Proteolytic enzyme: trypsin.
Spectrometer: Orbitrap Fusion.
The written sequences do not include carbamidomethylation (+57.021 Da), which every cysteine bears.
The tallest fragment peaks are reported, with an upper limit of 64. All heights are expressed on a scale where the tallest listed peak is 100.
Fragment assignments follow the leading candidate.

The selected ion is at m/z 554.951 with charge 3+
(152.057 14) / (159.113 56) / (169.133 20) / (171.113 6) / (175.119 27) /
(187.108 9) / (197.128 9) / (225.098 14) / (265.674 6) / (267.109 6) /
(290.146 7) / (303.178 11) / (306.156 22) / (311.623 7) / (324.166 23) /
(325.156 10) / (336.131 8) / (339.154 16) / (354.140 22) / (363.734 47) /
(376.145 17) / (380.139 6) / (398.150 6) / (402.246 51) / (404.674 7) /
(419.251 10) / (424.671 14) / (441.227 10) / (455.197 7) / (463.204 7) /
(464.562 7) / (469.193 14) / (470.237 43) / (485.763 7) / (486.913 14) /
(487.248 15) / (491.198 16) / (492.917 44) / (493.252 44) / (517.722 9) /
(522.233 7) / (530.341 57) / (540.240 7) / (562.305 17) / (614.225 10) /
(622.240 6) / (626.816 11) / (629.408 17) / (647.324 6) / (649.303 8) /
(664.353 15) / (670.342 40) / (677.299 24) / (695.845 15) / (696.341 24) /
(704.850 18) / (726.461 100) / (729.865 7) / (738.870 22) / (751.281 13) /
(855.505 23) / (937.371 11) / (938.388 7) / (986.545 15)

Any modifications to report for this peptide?
Nope.

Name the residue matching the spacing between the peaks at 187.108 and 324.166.
The spacing comes out at 137.058. That corresponds to histidine (H), residue mass 137.059.

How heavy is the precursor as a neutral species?
1661.831 Da, obtained as 3 × (m/z − 1.00728).

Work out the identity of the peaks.
  175.12 y1
  402.25 y4
  530.34 y5
  265.67 y5++
  629.41 y6
  726.46 y7
  363.73 y7++
  855.51 y8
  986.55 y9
  562.31 y10++
  670.34 y12++
  738.87 y13++
  492.92 y13+++
  187.11 b2
  324.17 b3
  540.24 b5
  677.30 b6
  339.15 b6++
  404.67 b7++
  469.19 b8++
  517.72 b9++
  419.25 y8-H2O++
  729.87 y13-H2O++
  306.16 b3-H2O
  522.23 b5-H2O
  159.11 a2
  649.30 a6
  169.13 internal-PV-CO
  171.11 internal-GI
  197.13 internal-PV
  225.10 internal-HS
  267.11 internal-EH
  336.13 internal-HSE-H2O
  354.14 internal-HSE
  380.14 internal-EHM-H2O
  398.15 internal-EHM
  491.20 internal-HSEH
  493.25 y13+++ M+1

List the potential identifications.
SVHSEHMEPVKGGIR
Assignment confidence: 99%
Other candidates: none in contention